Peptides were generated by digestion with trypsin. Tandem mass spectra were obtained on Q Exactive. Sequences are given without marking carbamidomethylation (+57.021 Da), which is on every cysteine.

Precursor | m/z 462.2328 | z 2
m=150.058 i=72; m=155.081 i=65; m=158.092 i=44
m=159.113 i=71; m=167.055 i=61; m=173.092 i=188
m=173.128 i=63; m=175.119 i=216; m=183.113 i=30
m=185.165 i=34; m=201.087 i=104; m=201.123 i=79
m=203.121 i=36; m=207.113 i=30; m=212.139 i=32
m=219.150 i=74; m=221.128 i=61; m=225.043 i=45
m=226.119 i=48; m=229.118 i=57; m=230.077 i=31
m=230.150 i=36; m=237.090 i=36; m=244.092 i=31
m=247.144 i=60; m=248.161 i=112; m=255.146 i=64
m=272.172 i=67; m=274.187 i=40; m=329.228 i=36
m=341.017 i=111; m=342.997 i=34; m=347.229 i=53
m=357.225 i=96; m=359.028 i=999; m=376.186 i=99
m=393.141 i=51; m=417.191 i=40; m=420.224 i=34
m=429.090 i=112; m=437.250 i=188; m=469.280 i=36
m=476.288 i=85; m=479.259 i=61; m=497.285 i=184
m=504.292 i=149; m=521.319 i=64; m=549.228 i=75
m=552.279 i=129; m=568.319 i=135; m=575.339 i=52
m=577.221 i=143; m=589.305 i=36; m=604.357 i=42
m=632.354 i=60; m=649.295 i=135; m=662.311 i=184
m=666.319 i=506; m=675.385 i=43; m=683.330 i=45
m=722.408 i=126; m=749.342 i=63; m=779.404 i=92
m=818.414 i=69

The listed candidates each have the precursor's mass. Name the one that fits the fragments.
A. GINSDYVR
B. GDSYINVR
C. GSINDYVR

Option C: GSINDYVR. Matched b and y ions by option: 5 for A, 3 for B and 7 for C.

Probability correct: 99%
Assigned peaks: y1-17 (158.092); y1 (175.119); a3 (230.150); y2 (274.187); int NDY (393.141); y3-17 (420.224); y3 (437.250); y4 (552.279); y5-17 (649.295); y5 (666.319); b7 (749.342); y6 (779.404)